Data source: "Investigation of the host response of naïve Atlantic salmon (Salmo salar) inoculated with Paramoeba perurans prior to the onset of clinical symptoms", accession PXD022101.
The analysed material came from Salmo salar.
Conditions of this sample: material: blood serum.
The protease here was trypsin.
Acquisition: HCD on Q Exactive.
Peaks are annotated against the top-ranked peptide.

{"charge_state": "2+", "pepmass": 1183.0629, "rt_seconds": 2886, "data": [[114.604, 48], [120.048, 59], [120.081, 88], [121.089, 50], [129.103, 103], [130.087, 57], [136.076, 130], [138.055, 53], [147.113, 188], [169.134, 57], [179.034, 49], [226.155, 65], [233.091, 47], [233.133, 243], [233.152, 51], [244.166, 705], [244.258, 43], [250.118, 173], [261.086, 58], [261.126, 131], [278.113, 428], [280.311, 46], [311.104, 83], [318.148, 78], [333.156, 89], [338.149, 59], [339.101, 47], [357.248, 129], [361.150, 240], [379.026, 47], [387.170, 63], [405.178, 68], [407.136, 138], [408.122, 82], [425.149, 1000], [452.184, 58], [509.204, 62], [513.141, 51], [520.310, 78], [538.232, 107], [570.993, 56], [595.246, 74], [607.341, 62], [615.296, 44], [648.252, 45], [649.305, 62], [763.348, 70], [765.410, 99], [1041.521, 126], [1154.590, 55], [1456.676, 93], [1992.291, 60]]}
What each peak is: [(147.113, "y1 +K"), (244.166, "y2 +P"), (357.248, "y3 +L"), (520.310, "y4 +Y"), (607.341, "y5 +S"), (765.410, "y7 +GT"), (1041.521, "y9 +FE"), (1154.590, "y10 +L"), (278.113, "b2 +NY"), (425.149, "b3 +M[+15.9949]"), (538.232, "b4 +I"), (595.246, "b5 +G"), (129.103, "y1-H2O"), (130.087, "y1-NH3"), (226.155, "y2-H2O"), (261.086, "b2-NH3"), (361.150, "b3-CH4SO"), (407.136, "b3-H2O"), (408.122, "b3-NH3"), (763.348, "b7-H2O"), (250.118, "a2"), (233.133, "M[+15.9949]I-CO internal"), (261.126, "M[+15.9949]I internal"), (311.104, "YM[+15.9949] internal"), (318.148, "M[+15.9949]IG internal"), (405.178, "M[+15.9949]IGS internal"), (120.081, "imm(F)"), (136.076, "imm(Y)")]
What it could be:
* NYM[+15.9949]IGSVQGNMLFEGTSYLPK (99%)
PTMs: oxidation on M3; Molecular formula: C105H161N25O33S2; Stretches of unproven order: N1-Y2, S6-M11, F13-E14, G15-T16